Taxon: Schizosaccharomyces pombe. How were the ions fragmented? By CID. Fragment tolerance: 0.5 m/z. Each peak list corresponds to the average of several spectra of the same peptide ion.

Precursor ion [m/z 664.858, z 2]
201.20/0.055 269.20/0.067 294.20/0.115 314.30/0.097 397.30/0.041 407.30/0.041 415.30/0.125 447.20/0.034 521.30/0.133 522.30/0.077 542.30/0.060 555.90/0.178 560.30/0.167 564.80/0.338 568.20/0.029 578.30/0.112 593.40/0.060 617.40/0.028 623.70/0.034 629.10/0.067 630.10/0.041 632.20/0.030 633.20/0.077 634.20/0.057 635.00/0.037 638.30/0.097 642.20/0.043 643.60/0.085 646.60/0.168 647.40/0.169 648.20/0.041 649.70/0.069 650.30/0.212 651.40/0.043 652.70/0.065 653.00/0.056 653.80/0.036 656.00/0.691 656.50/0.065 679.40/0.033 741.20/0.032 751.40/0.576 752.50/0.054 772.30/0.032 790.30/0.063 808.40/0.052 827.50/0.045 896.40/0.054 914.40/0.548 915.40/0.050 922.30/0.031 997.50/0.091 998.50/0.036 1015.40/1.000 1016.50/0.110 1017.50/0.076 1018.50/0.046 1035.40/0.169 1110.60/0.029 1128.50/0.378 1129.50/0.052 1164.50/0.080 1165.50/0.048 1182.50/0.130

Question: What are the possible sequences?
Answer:
- SLITYTENLFK	0.99

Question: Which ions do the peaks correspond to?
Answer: 1015.40 = y8 | 656.00 = p-H2O^2+ | 751.40 = y6 | 914.40 = y7 | 1128.50 = y9 | 564.80 = y9^2+ | 650.30 = y5 | 555.90 = y9-H2O^2+ | 1035.40 = b9 | 560.30 = b5-H2O | 521.30 = y4 | 1182.50 = b10 | 415.30 = b4 | 294.20 = y2 | 578.30 = b5 | 1016.50 = y8 isotope | 314.30 = b3 | 997.50 = y8-H2O | 1164.50 = b10-H2O | 633.20 = y5-NH3 | 790.30 = b7-H2O | 201.20 = b2 | 752.50 = y6 isotope | 896.40 = y7-H2O | 1129.50 = y9 isotope | 808.40 = b7 | 915.40 = y7 isotope | 407.30 = y3 | 397.30 = b4-H2O | 679.40 = b6 | 922.30 = b8 | 1110.60 = y9-H2O

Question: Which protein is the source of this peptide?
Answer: Probable NADH-ubiquinone oxidoreductase C947.15c, mitochondrial (SPBC947.15c, O43090), residues 310 to 320.

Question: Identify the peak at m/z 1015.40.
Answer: Peak m/z 1015.40 -> y8: the last 8 residues (TYTENLFK), charge 1+.

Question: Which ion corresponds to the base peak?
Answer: It is y8 at m/z 1015.40: the last 8 residues (TYTENLFK), charge 1+.